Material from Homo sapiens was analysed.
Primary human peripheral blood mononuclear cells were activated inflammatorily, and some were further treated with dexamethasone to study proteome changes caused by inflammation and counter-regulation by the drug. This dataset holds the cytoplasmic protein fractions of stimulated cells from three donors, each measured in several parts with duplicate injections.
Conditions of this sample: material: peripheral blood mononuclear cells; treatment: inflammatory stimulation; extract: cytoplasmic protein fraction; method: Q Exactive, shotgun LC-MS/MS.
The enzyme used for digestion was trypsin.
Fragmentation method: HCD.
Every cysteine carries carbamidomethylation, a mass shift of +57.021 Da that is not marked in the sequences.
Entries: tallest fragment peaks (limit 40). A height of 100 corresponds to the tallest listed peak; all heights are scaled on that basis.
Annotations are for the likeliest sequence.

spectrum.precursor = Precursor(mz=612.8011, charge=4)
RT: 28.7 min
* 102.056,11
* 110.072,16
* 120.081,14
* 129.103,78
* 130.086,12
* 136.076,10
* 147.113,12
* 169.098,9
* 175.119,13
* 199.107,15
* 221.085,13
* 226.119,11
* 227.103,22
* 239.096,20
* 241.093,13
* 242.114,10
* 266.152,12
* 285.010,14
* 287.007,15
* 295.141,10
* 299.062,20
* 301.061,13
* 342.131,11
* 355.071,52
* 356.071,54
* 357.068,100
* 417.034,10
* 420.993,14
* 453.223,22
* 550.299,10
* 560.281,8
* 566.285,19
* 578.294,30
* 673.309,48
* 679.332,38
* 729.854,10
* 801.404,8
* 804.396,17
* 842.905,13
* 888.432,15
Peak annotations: y1 +R = 175.119, y6 = 673.309, y7 +K = 801.404, y8 +S = 888.432, y10 2+ +DK = 566.285, y12 2+ +PE = 679.332, y12 3+ = 453.223, y13 2+ +T = 729.854, y15 2+ +PE = 842.905, b2-H2O = 169.098, b3-H2O = 266.152, int. APG = 226.119, int. PGS = 242.114, int. PED = 342.131, E immonium = 102.056
Sequence: VSPPAPGSAPETPEDKSKPCGSPR 90%
PTMs: only the fixed ones; Elemental formula: C103H166N30O37S; Monoisotopic mass: 2447.1751 Da; Precursor mass error: +0.1 ppm; Matched intensity: 30%; From protein: Unconventional myosin-IXb (MYO9B, Q13459); Species: Homo sapiens